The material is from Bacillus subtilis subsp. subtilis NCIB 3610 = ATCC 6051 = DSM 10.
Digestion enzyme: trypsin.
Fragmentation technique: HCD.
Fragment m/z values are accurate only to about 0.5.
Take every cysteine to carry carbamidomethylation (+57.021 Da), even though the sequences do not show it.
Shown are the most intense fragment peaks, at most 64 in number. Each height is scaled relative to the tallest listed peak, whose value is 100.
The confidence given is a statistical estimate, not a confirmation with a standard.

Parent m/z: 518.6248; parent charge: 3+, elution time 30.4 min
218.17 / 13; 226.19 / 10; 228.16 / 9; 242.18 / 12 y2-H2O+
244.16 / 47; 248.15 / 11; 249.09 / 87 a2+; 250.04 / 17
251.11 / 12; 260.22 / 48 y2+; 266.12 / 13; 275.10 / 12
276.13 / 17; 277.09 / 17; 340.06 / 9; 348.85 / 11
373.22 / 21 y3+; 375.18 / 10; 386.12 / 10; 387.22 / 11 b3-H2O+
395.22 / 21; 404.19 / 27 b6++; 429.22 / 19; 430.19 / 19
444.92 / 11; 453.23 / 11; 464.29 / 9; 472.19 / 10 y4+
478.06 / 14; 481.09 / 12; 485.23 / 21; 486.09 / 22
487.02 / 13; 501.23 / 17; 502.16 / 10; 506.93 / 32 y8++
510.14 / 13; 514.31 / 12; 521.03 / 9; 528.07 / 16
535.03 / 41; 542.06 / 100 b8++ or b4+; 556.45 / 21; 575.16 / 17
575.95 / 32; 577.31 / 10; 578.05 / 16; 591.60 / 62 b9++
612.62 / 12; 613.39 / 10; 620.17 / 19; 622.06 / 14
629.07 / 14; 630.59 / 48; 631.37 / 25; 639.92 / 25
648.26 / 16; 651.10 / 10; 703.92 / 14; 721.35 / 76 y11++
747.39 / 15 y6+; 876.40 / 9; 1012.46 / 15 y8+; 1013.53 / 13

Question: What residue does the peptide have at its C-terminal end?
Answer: The residue is lysine (K).

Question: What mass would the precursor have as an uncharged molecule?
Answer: The calculation (m/z − 1.00728) × 3 returns 1552.853 Da.

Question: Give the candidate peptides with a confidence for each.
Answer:
* LYQHHQFQVIIK - confident